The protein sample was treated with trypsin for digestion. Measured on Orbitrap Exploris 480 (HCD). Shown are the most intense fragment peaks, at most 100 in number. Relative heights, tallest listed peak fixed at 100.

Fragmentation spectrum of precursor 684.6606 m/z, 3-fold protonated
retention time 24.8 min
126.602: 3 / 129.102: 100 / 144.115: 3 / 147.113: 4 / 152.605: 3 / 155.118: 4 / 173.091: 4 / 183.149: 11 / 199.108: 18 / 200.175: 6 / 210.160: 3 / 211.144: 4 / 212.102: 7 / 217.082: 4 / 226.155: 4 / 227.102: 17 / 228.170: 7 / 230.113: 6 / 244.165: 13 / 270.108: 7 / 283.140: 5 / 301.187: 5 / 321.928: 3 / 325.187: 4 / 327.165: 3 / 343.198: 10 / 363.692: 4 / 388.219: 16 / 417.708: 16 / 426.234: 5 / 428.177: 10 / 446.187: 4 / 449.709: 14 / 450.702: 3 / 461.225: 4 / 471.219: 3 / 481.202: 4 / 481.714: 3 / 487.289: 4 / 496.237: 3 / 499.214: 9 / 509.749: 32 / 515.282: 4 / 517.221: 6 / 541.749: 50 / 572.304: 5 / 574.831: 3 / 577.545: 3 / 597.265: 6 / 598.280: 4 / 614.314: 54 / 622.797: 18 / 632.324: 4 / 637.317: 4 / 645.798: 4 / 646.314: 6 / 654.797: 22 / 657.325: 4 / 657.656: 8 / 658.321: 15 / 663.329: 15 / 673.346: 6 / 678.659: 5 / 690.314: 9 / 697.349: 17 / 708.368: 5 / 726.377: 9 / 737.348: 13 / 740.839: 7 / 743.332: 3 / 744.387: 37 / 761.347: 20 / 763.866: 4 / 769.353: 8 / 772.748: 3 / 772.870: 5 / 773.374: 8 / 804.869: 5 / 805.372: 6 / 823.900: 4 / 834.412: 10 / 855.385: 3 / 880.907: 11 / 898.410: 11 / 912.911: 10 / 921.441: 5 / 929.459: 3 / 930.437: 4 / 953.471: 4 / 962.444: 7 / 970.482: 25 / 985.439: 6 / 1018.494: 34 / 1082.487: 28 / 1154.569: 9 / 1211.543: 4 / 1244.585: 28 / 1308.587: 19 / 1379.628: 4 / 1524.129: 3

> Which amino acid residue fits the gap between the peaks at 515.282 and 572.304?
Observed difference: 57.022. Matching residue: glycine (G). Residue mass: 57.021.

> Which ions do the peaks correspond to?
129.102: y1-H2O, 147.113: y1, 173.091: internal-TA, 199.108: internal-PE-CO, 200.175: a2, 210.160: b2-H2O, 211.144: b2-NH3, 212.102: internal-TAG-H2O, 217.082: internal-DT, 226.155: y2-H2O, 227.102: internal-PE, 228.170: b2, 230.113: internal-TAG, 244.165: y2, 301.187: y3, 325.187: b3-H2O, 327.165: internal-GTAP, 343.198: b3, 363.692: b8-H2O++, 388.219: y4, 417.708: y8-CH4SO++, 426.234: b4-H2O, 449.709: y8++, 487.289: a5, 509.749: y10-CH4SO++, 515.282: b5, 541.749: y10++, 572.304: b6, 597.265: y11-H2O++, 614.314: y6, 622.797: y12-CH4SO++, 637.317: b13-H2O++, 645.798: y12-H2O++, 646.314: b13++, 654.797: y12++, 658.321: y13-CH4SO++, 663.329: p-CH4SO+++, 673.346: b7, 678.659: p-H2O+++, 690.314: y13++, 697.349: y7-CH4SO, 726.377: b8-H2O, 737.348: y15-CH4SO++, 740.839: y14++, 743.332: y7-H2O, 744.387: b8, 761.347: y7, 769.353: y15++, 772.870: y16-CH4SO++, 773.374: y16-CH4SO++ iso1, 804.869: y16++, 805.372: y16++ iso1, 834.412: y8-CH4SO, 855.385: y17++, 880.907: y18-CH4SO++, 898.410: y8, 912.911: y18++, 921.441: y9-CH4SO, 930.437: y19-CH4SO++, 962.444: y19++, 970.482: b10, 985.439: y9, 1018.494: y10-CH4SO, 1082.487: y10, 1154.569: b12, 1211.543: y11, 1244.585: y12-CH4SO, 1308.587: y12, 1379.628: y13

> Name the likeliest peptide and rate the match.
KVDTAGTAPEPSHM[+15.9949]PESGPK
Confidence: high
Next best: -

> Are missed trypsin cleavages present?
No cut occurred after K1, so the count is 1.

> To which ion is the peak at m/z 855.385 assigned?
m/z 855.385 corresponds to y17++, i.e. the last 17 residues (TAGTAPEPSHMPESGPK), charge 2+.

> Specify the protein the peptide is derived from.
Dihydrolipoamide acetyltransferase component of pyruvate dehydrogenase complex (AXG93_3256s1060, A0A176VKM5), residues 815 to 834; it is shared, with other genes numbering 1.